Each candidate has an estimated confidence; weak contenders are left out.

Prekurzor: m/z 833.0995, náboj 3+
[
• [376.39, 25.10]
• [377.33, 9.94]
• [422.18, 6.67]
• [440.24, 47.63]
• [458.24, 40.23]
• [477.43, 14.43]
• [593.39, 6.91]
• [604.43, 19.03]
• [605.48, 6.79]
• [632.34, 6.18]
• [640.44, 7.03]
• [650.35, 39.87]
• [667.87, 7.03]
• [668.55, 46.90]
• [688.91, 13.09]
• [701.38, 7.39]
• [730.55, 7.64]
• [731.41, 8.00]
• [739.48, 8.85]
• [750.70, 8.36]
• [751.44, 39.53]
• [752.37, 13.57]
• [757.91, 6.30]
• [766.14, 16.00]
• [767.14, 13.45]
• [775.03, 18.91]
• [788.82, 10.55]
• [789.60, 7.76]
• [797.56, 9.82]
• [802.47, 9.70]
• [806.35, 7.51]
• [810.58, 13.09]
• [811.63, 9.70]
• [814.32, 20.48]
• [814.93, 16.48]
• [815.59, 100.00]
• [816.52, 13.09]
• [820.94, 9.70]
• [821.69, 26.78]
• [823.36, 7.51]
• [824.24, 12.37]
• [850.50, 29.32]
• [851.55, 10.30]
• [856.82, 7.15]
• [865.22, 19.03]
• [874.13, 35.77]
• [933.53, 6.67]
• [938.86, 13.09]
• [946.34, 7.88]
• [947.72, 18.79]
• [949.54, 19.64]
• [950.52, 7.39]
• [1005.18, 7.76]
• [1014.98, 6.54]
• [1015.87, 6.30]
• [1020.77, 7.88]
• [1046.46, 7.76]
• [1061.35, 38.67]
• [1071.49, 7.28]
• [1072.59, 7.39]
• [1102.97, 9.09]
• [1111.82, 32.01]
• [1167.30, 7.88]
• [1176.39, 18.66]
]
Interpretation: VENYKELGLNSETAVVFNLTEK (0.99)
Modified residues: none | Elemental formula: C111H177N27O38 | Calculated monoisotopic mass: 2496.2748 Da | Share of listed intensity explained: 51% | Bonds covered: 11 of 21 | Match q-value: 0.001 | Protein's organism: Bacteroides thetaiotaomicron | Stretches of unproven order: V1-G8, N10-E12, N18-L19
Matched peaks: 604.43 [y5], 751.44 [y6], 376.39 [y6++], 850.50 [y7], 949.54 [y8], 1020.77 [y9], 933.53 [b8], 1046.46 [b9], 688.91 [b12++], 739.48 [b13++], 775.03 [b14++], 874.13 [b16++], 947.72 [b17++], 1061.35 [b19++], 1111.82 [b20++], 1176.39 [b21++], 802.47 [y15-H2O++], 730.55 [b13-H2O++], 766.14 [b14-H2O++], 815.59 [b15-H2O++], 865.22 [b16-H2O++], 1167.30 [b21-H2O++], 605.48 [y5 iso1], 752.37 [y6 iso1], 851.55 [y7 iso1], 950.52 [y8 iso1]

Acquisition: The origin of the sample is Bacteroides thetaiotaomicron. Sample details: strain: 3731. Enzyme: trypsin. The data come from LTQ Orbitrap Classic. The fragment scans are low resolution (about ±0.5 m/z).